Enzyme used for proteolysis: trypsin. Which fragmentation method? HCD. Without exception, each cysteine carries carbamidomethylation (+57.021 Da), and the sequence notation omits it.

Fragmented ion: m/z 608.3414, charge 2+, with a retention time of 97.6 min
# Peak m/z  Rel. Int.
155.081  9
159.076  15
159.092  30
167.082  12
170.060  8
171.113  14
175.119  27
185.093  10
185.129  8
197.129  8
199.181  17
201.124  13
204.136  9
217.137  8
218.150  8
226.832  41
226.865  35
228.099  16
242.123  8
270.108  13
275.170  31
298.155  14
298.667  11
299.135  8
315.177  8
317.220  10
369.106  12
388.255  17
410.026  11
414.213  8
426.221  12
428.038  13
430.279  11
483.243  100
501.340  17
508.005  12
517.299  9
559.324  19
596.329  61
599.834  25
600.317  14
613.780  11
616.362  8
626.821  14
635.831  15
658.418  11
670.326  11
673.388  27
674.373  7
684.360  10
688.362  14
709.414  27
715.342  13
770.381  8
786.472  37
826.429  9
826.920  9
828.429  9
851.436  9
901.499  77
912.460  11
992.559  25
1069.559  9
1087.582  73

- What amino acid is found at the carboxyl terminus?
  K, that is, lysine.

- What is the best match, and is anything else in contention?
  KWDLGDILGAK
Confidence in the match: very high, 99%
Next best: n/a

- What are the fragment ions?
  W immonium (159.092), y2-NH3 (201.124), y2 (218.150), y3 (275.170), b2-NH3 (298.155), b2 (315.177), y4 (388.255), y5 (501.340), precursor-NH3²⁺ (599.834), b5 (600.317), y6 (616.362), y7 (673.388), b6 (715.342), y8 (786.472), b7 (828.429), y9 (901.499), b10 (1069.559), y10 (1087.582)